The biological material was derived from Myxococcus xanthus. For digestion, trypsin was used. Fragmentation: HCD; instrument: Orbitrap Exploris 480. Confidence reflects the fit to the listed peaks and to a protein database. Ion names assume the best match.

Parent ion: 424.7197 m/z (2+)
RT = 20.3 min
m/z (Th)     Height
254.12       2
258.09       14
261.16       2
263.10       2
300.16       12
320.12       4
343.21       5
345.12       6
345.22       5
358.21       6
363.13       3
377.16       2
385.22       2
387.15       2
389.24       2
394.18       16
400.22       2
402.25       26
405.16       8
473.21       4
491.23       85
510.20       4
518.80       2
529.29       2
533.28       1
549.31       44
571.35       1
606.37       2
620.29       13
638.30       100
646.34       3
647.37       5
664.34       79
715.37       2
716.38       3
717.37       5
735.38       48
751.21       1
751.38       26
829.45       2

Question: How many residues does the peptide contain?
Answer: Its length is 7 residues.

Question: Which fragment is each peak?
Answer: 394.18: y3+ +C[Carbamidomethyl]SK | 491.23: y4+ +P | 638.30: y5+ +F | 751.38: y6+ +I | 358.21: b3+ +PIF | 473.21: y4-H2O+ | 620.29: y5-H2O+ | 258.09: int. PC[Carbamidomethyl] | 261.16: int. IF | 345.12: int. PC[Carbamidomethyl]S | 405.16: int. FPC[Carbamidomethyl]

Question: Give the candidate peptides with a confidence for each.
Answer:
1. PIFPC[Carbamidomethyl]SK, secure, 98%